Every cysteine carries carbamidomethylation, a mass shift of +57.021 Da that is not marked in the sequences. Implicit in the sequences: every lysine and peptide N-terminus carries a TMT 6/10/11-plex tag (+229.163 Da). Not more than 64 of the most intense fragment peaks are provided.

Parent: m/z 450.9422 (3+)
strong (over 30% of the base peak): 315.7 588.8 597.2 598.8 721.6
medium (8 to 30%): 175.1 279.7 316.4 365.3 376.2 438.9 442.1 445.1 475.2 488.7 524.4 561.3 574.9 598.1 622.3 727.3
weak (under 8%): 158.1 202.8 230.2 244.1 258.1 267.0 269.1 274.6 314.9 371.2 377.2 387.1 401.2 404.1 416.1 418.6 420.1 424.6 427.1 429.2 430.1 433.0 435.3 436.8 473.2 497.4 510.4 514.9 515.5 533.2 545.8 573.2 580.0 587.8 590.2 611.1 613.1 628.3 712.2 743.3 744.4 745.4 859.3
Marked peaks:
y1: 376.2
y2: 475.2
y3: 622.3
y4: 721.6
y5²⁺: 418.6
b2²⁺: 258.1
b3²⁺: 315.7
b4²⁺: 365.3
b5²⁺: 438.9
b6²⁺: 488.7
p-H2O³⁺: 445.1
y1 iso1: 377.2
Best match: REDVFVK (0.99)
Modified residues: only the fixed ones
Theoretical neutral mass: 1349.8073 Da
Error: -1.9 ppm
Explained intensity: 38%
Cleavages seen: 5 of 6
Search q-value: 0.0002
Measured neutral mass: 1349.805 Da
Residues whose order the peaks leave open: R1-E2

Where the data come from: The material is from Sus scrofa domesticus. Conditions of this sample: material: lung tissue; tmt mix: control and hydrogen sulfide inhalation lung samples; fraction: fraction 4. For digestion, trypsin was used. How were the spectra acquired? On Orbitrap Fusion Lumos, using CID. MS2 resolution: low (0.5 m/z tolerance).